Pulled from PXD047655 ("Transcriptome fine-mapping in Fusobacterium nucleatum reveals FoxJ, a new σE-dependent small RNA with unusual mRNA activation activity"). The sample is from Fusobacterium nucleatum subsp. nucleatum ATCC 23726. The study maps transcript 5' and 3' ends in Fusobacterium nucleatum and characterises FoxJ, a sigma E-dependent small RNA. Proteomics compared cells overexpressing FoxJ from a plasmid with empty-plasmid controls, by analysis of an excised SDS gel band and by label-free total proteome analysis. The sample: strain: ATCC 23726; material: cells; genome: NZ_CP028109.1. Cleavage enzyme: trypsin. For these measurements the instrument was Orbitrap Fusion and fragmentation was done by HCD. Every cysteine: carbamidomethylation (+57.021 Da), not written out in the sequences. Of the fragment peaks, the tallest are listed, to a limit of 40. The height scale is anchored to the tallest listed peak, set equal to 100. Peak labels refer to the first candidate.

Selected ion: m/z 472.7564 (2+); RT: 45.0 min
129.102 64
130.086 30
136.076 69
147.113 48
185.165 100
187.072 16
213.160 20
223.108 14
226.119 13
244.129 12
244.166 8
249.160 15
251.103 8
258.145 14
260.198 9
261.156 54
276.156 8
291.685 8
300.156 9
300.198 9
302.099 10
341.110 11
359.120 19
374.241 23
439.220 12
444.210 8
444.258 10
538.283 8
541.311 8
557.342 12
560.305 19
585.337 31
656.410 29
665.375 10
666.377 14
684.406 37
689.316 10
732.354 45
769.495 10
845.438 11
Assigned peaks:
  185.165 a2
  129.102 y1-18
  261.156 y2
  147.113 y1
  732.354 y7
  130.086 y1-17
  374.241 y3
  213.160 b2
  359.120 int. GN[Deamidated]GE
  560.305 y5
  187.072 int. GE
  244.129 y2-17
  845.438 y8
  302.099 int. N[Deamidated]GE
  300.156 int. GEL
Rank 1: VLGN[Deamidated]GELNK (confident, 98%)
Formula: C40H69N11O15; Calculated monoisotopic mass: 943.4975 Da; Share of listed intensity explained: 55%; Source protein: Large ribosomal subunit protein uL15 (rplO, Q8RIH5)